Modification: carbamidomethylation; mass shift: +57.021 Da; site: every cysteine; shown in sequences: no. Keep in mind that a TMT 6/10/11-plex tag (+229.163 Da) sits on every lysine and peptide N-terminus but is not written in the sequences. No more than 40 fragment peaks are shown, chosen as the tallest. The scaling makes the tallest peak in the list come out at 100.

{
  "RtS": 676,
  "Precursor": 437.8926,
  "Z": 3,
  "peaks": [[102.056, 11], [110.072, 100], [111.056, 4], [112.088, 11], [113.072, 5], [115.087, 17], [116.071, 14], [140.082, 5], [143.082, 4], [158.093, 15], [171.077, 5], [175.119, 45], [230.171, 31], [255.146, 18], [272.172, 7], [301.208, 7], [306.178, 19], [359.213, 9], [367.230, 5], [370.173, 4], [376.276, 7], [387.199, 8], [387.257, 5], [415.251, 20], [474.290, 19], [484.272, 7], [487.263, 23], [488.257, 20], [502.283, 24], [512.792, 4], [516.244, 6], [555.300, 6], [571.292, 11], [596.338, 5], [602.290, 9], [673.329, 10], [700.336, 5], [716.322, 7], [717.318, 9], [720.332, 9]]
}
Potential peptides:
- ANSHADGSAPR, 99%
Modified residues: only the fixed ones
Formula: C50[13C]4H87N18[15N]O19
Mass error: +2.2 ppm
Explained intensity: 64%
Cleavages seen: 8 of 10
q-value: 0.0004
From protein: Ligand of Numb protein X 2 (Lnx2, Q91XL2)
Residues: 323-333
Neutral mass: 1310.656 Da
Order not fixed by the main ion series: G7-A9
Labelled peaks: 110.07 -> H immonium, 112.09 -> R-17 immonium, 158.09 -> y1-17, 175.12 -> y1, 230.17 -> tag ion, 255.15 -> y2-17, 272.17 -> y2, 301.21 -> b1, 387.26 -> a2, 415.25 -> b2, 474.29 -> a3, 484.27 -> b3-18, 487.26 -> y5, 502.28 -> b3, 602.29 -> y6, 673.33 -> y7

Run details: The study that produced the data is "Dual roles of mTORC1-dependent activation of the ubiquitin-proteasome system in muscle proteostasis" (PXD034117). The sample was sourced from Mus musculus. Proteins were subjected to digestion with trypsin. Spectra were acquired on Q Exactive HF.